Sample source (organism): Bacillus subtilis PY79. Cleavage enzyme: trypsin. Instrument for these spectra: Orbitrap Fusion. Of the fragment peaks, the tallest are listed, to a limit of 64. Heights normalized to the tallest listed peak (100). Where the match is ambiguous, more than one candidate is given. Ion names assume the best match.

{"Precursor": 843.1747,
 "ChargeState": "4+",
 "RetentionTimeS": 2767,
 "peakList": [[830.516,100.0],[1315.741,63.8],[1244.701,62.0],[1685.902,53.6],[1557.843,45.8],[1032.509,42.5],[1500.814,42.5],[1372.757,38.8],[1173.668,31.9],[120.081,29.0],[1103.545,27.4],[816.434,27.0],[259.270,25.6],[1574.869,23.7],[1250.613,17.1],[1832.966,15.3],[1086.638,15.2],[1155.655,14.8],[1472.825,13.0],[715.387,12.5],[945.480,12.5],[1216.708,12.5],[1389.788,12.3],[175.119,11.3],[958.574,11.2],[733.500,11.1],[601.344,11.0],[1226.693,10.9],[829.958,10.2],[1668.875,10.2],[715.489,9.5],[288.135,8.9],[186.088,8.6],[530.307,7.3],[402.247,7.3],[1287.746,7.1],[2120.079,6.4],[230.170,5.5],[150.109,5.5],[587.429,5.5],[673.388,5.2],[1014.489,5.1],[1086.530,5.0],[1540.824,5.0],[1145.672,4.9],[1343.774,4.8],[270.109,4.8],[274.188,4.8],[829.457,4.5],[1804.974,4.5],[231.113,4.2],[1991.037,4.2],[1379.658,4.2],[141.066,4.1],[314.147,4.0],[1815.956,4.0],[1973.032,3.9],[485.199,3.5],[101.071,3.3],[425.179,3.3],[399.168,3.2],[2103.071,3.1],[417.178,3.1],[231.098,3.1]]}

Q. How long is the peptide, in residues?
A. The peptide is 27 residues long.

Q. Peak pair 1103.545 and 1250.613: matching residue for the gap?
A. Observed difference: 147.068. Matching residue: phenylalanine (F). Residue mass: 147.068.

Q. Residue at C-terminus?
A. Arginine (R).

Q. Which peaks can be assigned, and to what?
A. 175.119 y1; 274.188 y2; 402.247 y3; 530.307 y4; 601.344 y5; 715.387 y6; 816.434 y7; 945.480 y8; 1032.509 y9; 1103.545 y10; 1250.613 y11; 1379.658 y12; 587.429 b1; 715.489 b2; 830.516 b3; 958.574 b4; 1086.638 b5; 1173.668 b6; 1244.701 b7; 1315.741 b8; 1372.757 b9; 1500.814 b10; 1557.843 b11; 1685.902 b12; 1832.966 b13; 1991.037 b15; 2120.079 b16; 1014.489 y9-H2O; 1155.655 b6-H2O; 1226.693 b7-H2O; 1540.824 b11-NH3; 1668.875 b12-NH3; 1815.956 b13-NH3; 1973.032 b15-H2O; 2103.071 b16-NH3; 1145.672 a6; 1216.708 a7; 1287.746 a8; 1472.825 a10; 1804.974 a13; 186.088 internal-GQ; 231.098 internal-TE; 314.147 internal-QGQ; 101.071 immonium Q; 120.081 immonium F; 230.170 intact tag

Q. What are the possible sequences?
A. (+229.16)-K(+229.16)QN(+0.98)QQSAAGQGQFGTEFASETNAQQVR [95%]